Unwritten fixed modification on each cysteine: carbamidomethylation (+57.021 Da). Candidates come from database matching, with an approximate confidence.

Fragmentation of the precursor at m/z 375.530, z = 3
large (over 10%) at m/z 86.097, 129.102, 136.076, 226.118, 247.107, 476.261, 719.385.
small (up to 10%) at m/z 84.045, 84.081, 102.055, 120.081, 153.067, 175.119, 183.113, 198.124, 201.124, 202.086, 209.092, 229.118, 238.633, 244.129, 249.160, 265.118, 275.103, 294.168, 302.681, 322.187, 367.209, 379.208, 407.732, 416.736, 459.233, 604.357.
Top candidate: EYLDKPGFR (99%)
Mods: none; Chemical formula: C52H77N13O15; Cleavages seen: 7 of 8; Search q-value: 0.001; Protein's organism: Sordaria macrospora; Measured neutral mass: 1123.568 Da; Termini: one end was not made by the enzyme; Stretches of unproven order: E1-Y2
What each peak is:
476.261: y_4
86.097: Imm-L/I
136.076: Imm-Y
719.385: y_6
84.081: Imm-K-NH3
379.208: y_3
244.129: internal DK
302.681: y_5++
416.736: y_7++
604.357: y_5
265.118: a_2
84.045: Imm-E-H2O
459.233: y_4-NH3
238.633: y_4++
175.119: y_1
120.081: Imm-F
294.168: y_5-NH3++
102.055: a_1
229.118: internal LD
201.124: internal LD-CO
322.187: y_2
275.103: b_2-H2O
407.732: y_7-H2O++

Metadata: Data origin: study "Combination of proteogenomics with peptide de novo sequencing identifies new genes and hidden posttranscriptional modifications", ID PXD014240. The material is from Sordaria macrospora. The sample: strain: R19027 (wild type); genotype: wild type; genome: PRJNA391581; material: mycelium; time: 7 days; medium: BMM liquid medium; method: trypsin digestion, pH 8. Digestion was done with trypsin.